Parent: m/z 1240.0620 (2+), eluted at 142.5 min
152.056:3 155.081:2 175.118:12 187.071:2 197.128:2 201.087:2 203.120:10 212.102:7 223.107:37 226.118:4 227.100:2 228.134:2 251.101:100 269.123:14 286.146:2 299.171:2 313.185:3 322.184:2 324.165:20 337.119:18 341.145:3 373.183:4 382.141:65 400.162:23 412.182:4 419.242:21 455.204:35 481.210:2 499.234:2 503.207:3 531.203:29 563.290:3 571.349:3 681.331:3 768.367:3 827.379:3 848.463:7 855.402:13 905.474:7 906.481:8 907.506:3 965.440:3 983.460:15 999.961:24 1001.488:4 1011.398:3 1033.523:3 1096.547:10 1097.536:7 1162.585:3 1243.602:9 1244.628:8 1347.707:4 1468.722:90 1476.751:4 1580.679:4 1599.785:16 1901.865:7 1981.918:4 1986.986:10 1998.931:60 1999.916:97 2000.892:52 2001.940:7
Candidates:
1. SYMVPGGGMMPQFLQSSFDMLR (secure)
Modified residues: none | Chemical formula: C109H167N27O31S4 | Calculated monoisotopic mass: 2478.1204 Da | Backbone bonds with an ion: 13 of 21 | Species: Ruegeria pomeroyi | Measured neutral mass: 2478.109 Da
Peaks accounted for: 155.081 (PG internal), 175.118 (y(1)), 197.128 (VP internal), 212.102 (PGG internal), 223.107 (a(2)), 226.118 (PQ internal), 251.101 (b(2)), 269.123 (PGGG internal), 373.183 (PQF internal), 382.141 (b(3)), 400.162 (PGGGM internal), 419.242 (y(3)), 481.210 (b(4)), 531.203 (PGGGMM internal), 681.331 (y(5)), 768.367 (y(6)), 855.402 (y(7)), 965.440 (y(8)-H2O), 983.460 (y(8)), 999.961 (y(18)²⁺), 1011.398 (b(10)), 1096.547 (y(9)), 1243.602 (y(10)), 1468.722 (y(12)), 1901.865 (y(17)), 1998.931 (y(18))

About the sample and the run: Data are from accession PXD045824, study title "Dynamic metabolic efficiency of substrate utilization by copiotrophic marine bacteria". Species listed for the study: Alteromonas macleodii and Ruegeria pomeroyi DSS-3. Recorded for this sample: strain: DSS-3; material: cells; medium: glucose + acetate. Proteins were digested with trypsin. The mass spectrometer used for acquisition was Orbitrap Fusion.